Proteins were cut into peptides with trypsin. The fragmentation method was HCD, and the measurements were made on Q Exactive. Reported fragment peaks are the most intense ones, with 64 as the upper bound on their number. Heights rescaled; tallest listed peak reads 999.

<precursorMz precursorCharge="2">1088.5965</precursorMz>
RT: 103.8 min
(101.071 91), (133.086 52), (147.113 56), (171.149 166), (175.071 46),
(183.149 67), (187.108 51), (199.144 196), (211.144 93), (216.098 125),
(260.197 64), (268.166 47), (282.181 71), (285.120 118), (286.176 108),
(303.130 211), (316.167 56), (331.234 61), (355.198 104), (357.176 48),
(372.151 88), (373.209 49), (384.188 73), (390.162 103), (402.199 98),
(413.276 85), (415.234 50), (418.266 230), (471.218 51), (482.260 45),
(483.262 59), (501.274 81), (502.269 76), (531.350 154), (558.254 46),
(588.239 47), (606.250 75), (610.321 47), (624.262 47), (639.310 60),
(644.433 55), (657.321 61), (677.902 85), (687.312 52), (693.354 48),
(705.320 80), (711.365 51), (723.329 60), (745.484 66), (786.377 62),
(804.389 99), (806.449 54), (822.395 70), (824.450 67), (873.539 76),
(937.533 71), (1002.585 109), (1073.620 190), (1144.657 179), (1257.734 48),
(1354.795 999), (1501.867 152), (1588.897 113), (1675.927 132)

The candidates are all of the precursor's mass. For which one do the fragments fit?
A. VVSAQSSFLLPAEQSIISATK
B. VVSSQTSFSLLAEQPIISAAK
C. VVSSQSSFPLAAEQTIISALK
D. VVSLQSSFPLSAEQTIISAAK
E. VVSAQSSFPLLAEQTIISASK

Candidate C, VVSSQSSFPLAAEQTIISALK. Per candidate, the matched b and y ions number 3 for A, 6 for B, 21 for C, 3 for D and 3 for E.

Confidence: 99%
Ion assignments:
147.11,y1 +K
260.20,y2 +L
331.23,y3 +A
418.27,y4 +S
531.35,y5 +I
644.43,y6 +I
745.48,y7 +T
873.54,y8 +Q
1002.59,y9 +E
1073.62,y10 +A
1144.66,y11 +A
1257.73,y12 +L
1354.80,y13 +P
677.90,y13²⁺
1501.87,y14 +F
1588.90,y15 +S
1675.93,y16 +S
199.14,b2 +VV
286.18,b3 +S
373.21,b4 +S
822.40,b8
268.17,b3-H2O
355.20,b4-H2O
657.32,b7-H2O
804.39,b8-H2O
171.15,a2
175.07,int(SS)
183.15,int(PL-CO)
187.11,int(VS)
211.14,int(PL)
216.10,int(SQ)
282.18,int(PLA)
285.12,int(SSQ-H2O)
303.13,int(SSQ)
390.16,int(SSQS)
402.20,int(VSSQ)
482.26,int(PLAAE)
610.32,int(PLAAEQ)
101.07,immonium Q